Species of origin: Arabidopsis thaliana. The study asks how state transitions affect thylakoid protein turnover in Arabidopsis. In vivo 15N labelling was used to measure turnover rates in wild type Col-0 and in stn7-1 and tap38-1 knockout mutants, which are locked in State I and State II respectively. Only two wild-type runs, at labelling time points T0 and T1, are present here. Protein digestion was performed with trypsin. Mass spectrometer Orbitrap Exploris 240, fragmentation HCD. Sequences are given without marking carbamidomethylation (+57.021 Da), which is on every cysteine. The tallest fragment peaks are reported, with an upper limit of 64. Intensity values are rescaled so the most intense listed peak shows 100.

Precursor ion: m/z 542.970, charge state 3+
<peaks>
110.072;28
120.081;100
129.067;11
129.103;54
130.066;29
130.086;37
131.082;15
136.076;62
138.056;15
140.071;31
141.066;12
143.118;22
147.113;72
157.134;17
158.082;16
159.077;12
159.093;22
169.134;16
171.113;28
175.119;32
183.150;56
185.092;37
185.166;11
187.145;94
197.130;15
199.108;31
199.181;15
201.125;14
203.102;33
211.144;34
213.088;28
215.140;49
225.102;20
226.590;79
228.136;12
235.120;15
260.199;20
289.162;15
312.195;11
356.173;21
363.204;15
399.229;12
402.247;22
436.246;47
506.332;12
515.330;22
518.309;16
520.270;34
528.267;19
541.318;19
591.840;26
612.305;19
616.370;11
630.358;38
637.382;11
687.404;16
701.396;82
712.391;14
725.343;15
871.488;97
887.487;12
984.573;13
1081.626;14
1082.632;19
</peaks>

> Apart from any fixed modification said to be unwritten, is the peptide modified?
No, there is none to report.

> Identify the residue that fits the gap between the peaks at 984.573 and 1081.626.
gap=97.053; residue=proline (P); residue mass=97.053

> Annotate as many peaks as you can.
147.113	y1
260.199	y2
506.332	y4
637.382	y5
871.488	y7
436.246	y7^2
984.573	y8
1081.626	y9
541.318	y9^2
591.840	y10^2
129.103	y1-18
130.086	y1-17
213.088	b2-18
528.267	b5-18
203.102	a2
312.195	int ITP
110.072	immonium H
120.081	immonium F

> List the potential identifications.
1) ETTITPLPHMFVIK 0.99

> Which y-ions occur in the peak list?
y1, y2, y4, y5, y7, y8, y9 and y10.